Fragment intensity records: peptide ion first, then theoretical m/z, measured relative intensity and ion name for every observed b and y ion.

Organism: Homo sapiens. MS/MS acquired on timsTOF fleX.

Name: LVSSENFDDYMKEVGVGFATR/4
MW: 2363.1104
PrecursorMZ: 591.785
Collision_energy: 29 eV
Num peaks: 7
630.309 653 b6
867.911 906 y15(2+)
892.405 653 b8
924.933 999 y16(2+)
935.495 559 y9
989.454 599 y17(2+)
1063.589 586 y10

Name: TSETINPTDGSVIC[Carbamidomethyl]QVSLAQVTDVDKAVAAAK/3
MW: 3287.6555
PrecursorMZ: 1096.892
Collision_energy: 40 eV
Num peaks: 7
959.432 174 b9
1016.453 412 b10
1088.595 174 y11
1103.485 714 b11
1137.112 999 y22(2+)
1165.623 809 y23(2+)
1315.722 714 y13

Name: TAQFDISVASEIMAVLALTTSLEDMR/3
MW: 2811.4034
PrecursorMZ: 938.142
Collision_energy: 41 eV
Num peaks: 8
663.313 828 y5
851.393 143 y7
862.430 757 b8
933.468 528 b9
940.479 971 y17(2+)
952.440 343 y8
1020.500 999 b10
1065.525 414 y9

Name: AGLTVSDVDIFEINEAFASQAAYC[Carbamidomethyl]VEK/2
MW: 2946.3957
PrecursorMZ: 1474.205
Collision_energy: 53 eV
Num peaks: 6
769.355 454 y6
858.420 590 b9
968.451 250 y8
971.504 795 b10
1473.668 227 y13
1474.742 999 b14

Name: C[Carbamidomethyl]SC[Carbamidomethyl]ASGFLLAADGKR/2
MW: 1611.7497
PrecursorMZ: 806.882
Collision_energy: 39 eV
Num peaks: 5
843.505 161 y8
883.344 161 b8
990.573 161 y9
1047.595 854 y10
1134.627 999 y11

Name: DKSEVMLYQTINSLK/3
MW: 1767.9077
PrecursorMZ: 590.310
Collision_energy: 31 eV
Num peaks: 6
690.313 999 b6
763.400 749 y13(2+)
803.397 319 b7
803.462 694 y7
966.460 652 b8
966.525 347 y8

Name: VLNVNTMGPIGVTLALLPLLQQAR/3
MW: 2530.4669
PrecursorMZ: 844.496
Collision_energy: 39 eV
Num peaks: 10
825.494 999 y7
829.424 948 b8
926.476 593 b9
938.578 610 y8
996.587 762 y19(2+)
1039.560 677 b10
1051.662 796 y9
1096.582 762 b11
1122.699 813 y10
1195.650 525 b12

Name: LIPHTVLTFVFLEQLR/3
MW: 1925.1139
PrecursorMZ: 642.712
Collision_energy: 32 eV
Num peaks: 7
658.388 155 y5
875.535 141 b8
876.508 380 b15(2+)
904.525 338 y7
1022.603 816 b9
1051.594 366 y8
1121.672 999 b10

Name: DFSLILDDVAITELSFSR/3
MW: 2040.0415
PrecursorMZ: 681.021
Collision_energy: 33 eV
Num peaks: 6
839.426 437 y7
919.441 275 b8
952.510 999 y8
1018.509 300 b9
1023.547 637 y9
1089.546 275 b10

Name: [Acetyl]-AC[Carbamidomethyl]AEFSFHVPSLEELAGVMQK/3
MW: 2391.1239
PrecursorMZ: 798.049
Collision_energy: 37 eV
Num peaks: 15
546.234 393 b9(2+)
823.861 472 b14(2+)
875.466 87 y8
880.403 205 b15(2+)
886.456 425 y16(2+)
944.433 338 b17(2+)
959.990 850 y17(2+)
992.393 283 b8
993.967 385 b18(2+)
1004.508 889 y9
1024.511 999 y18(2+)
1060.030 448 y19(2+)
1091.462 739 b9
1117.592 212 y10
1140.045 370 y20(2+)

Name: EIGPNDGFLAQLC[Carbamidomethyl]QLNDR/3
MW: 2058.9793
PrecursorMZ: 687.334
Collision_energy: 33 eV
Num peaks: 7
830.368 541 b8
909.434 250 y16(2+)
918.446 208 y7
943.452 271 b9
1014.489 437 b10
1046.505 999 y8
1142.548 666 b11

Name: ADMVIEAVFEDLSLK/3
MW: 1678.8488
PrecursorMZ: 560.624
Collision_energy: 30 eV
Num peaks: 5
318.112 908 b3
659.307 999 b6
851.451 590 y7
950.519 151 y8
1021.556 954 y9